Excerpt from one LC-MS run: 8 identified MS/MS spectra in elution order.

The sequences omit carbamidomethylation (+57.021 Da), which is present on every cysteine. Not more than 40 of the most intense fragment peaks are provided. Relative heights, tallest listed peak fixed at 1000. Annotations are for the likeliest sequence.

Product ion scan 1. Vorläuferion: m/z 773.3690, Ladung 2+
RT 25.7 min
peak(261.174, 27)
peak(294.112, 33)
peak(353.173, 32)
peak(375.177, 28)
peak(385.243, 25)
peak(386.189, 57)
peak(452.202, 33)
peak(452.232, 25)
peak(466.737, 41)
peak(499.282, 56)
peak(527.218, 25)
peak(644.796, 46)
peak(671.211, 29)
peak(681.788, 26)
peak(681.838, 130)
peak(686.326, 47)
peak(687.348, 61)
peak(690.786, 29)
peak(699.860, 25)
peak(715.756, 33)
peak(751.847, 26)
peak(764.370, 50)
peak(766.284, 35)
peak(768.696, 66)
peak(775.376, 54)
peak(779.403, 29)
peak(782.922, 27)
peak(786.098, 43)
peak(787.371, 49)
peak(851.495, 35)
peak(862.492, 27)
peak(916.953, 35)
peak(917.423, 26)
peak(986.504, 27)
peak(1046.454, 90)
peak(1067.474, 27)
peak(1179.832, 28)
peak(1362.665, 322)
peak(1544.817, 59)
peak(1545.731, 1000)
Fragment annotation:
452.232: y4
499.282: b4
644.796: y11^2
686.326: y6
764.370: parent-H2O^2
787.371: y7
1545.731: parent
Proposed peptides:
1. KEQIMETYAGYGR, probable, 90%
Molecular formula: C67H104N18O22S; Precursor error: -3.8 ppm; Organism: Caulobacter vibrioides

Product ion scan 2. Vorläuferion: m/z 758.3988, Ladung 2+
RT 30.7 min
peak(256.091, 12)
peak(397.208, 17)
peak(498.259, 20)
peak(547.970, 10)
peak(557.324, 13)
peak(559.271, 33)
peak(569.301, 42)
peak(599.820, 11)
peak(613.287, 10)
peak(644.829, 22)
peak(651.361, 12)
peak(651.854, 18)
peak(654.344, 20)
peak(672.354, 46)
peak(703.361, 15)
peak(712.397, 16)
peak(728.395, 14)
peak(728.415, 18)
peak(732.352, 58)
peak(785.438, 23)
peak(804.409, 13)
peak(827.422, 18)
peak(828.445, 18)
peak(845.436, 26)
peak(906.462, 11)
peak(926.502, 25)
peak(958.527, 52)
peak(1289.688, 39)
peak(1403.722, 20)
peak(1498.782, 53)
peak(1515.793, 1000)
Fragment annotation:
651.361: y12^2
672.354: y7-NH3
712.397: b6
804.409: y8
827.422: b7
926.502: b8
1515.793: parent
Proposed peptides:
1. VDLERVDVVGDTAK, probable, 90%
Molecular formula: C64H110N18O24; Precursor error: -7.2 ppm; Organism: Caulobacter vibrioides
Apparently also in the isolation window: LDSDKLIYATYSK, charge 2, m/z 758.90; its peaks: y3 397.208, y4 498.259, b5 559.271, y6 732.352, b7 785.438, y7 845.436, y8 958.527

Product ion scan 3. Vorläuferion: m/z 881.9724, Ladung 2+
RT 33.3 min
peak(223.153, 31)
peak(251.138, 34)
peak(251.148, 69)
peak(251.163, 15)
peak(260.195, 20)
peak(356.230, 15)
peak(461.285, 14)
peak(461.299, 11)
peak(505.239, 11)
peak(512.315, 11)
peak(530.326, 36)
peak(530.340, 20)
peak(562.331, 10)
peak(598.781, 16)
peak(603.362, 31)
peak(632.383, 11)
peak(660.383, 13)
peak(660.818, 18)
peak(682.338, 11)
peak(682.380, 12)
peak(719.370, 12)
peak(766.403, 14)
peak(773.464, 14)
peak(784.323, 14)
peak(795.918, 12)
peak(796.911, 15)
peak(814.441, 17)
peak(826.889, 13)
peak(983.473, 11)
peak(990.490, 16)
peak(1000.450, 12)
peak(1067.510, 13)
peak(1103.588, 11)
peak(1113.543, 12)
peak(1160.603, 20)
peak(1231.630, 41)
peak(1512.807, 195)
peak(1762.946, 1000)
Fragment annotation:
223.153: a2
251.148: b2
260.195: y2
461.285: b4
530.326: y6
603.362: b6
660.383: b7
773.464: b8
990.490: y12
1103.588: y13
1160.603: y14
1231.630: y15
1512.807: y18
1762.946: parent
Proposed peptides:
1. HLPIAAGLGGGSSDAGAALK, probable, 90%
Molecular formula: C76H127N23O25; Precursor error: -4.0 ppm; Organism: Caulobacter vibrioides

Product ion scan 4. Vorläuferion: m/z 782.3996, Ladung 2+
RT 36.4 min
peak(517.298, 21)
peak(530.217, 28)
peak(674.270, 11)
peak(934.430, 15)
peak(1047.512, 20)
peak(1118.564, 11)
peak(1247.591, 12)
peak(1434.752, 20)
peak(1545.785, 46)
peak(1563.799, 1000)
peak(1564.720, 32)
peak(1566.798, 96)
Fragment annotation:
517.298: y5
530.217: b4
674.270: b6
934.430: b8
1047.512: b9
1118.564: b10
1247.591: b11
1434.752: y13
1563.799: parent
Proposed peptides:
1. EREDSGLFLAEGLK, probable, 90%
Molecular formula: C68H110N18O24; Precursor error: -6.0 ppm; Organism: Caulobacter vibrioides

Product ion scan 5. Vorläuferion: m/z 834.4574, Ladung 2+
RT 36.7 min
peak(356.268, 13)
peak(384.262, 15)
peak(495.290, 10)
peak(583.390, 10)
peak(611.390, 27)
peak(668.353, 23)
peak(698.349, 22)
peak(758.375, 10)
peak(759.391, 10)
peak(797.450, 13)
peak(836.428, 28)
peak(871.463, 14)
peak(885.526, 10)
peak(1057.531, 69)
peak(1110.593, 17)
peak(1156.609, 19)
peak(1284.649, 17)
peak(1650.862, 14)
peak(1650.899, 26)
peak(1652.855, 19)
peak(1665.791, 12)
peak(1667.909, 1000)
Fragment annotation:
356.268: a4
384.262: b4
495.290: b5-NH3
583.390: a6
611.390: b6
758.375: y6
797.450: b8
871.463: y7
1057.531: y9
1156.609: y10
1284.649: y11
1667.909: parent
Proposed peptides:
1. KLAAQVGELTAFTYR, probable, 90%
Molecular formula: C76H122N20O22; Precursor error: -2.4 ppm; Organism: Caulobacter vibrioides

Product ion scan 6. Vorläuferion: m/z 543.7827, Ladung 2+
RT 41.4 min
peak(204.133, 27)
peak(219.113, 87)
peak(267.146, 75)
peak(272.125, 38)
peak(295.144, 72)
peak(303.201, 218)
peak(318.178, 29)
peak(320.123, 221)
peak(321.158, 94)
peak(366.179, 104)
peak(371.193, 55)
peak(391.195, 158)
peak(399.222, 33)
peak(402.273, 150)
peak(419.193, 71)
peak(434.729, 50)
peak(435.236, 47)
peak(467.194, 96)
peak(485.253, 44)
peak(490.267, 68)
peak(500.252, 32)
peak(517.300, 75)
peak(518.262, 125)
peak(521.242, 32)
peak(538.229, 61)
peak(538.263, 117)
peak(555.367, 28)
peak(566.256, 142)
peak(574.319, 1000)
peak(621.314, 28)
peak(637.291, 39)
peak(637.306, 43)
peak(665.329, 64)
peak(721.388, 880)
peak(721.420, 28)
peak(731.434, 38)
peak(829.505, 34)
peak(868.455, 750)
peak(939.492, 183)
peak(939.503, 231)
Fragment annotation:
204.133: y2
219.113: b2
267.146: FF-CO internal
272.125: GDV internal
295.144: FF internal
303.201: y3
320.123: FGD internal
366.179: b3
371.193: GDVV internal
402.273: y4
419.193: FGDV internal
434.729: y8^2
467.194: FFGD internal
517.300: y5
574.319: y6
721.388: y7
868.455: y8
939.492: y9
Proposed peptides:
1. FAFFGDVVGK, confident, 99%
Molecular formula: C54H75N11O13; Precursor error: -3.4 ppm; Organism: Caulobacter vibrioides

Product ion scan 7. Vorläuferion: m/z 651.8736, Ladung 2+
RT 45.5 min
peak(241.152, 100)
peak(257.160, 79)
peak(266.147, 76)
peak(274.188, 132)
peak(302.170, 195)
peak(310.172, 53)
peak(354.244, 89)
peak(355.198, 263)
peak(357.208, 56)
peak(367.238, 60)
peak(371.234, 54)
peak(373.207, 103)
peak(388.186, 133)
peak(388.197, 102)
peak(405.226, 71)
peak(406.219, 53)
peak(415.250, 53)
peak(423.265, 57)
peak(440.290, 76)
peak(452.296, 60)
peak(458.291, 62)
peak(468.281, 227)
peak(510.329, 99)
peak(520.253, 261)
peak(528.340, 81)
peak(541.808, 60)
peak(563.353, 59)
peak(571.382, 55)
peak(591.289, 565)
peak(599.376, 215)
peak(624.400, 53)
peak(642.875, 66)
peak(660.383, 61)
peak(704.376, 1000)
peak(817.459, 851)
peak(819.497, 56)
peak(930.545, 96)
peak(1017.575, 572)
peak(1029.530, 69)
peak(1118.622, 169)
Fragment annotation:
257.160: y2-NH3
274.188: y2
302.170: LTS internal
355.198: b4-H2O
373.207: b4
388.197: y3-NH3
405.226: y3
468.281: b5-H2O
520.253: y4
571.382: a6
591.289: y5
599.376: b6
642.875: parent-H2O^2
704.376: y6
817.459: y7
930.545: y8
1017.575: y9
1118.622: y10
Proposed peptides:
1. ALTSLLLADMVR, confident, 99%
Molecular formula: C57H103N15O17S; Precursor error: -3.9 ppm; Organism: Caulobacter vibrioides

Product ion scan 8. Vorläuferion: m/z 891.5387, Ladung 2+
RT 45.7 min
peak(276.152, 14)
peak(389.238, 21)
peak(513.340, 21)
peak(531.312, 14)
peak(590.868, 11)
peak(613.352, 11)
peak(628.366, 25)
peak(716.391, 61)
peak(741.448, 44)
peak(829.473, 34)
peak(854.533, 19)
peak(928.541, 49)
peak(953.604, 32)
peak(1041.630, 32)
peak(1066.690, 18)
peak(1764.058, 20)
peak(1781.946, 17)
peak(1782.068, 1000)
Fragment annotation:
276.152: y2
389.238: y3
513.340: b5
531.312: y5
590.868: b12^2
628.366: b6
716.391: y8
741.448: b7
829.473: y9
854.533: b8
928.541: y10
953.604: b9
1041.630: y11
1066.690: b10
1782.068: parent
Proposed peptides:
1. KISLADLIVLGGAAAIEK, confident, 99%
Molecular formula: C81H144N20O24; Precursor error: -1.9 ppm; Organism: Caulobacter vibrioides

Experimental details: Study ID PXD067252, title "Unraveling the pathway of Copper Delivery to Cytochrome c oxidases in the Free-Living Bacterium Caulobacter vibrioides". The sample material stems from Caulobacter vibrioides NA1000. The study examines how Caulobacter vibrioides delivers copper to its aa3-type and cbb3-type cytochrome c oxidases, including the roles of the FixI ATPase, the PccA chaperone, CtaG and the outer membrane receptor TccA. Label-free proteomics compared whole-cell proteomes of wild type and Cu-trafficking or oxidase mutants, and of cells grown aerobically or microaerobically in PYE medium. Sample details: strain: NA1000; material: whole cells. Digestion enzyme: trypsin. Which instrument? timsTOF Pro.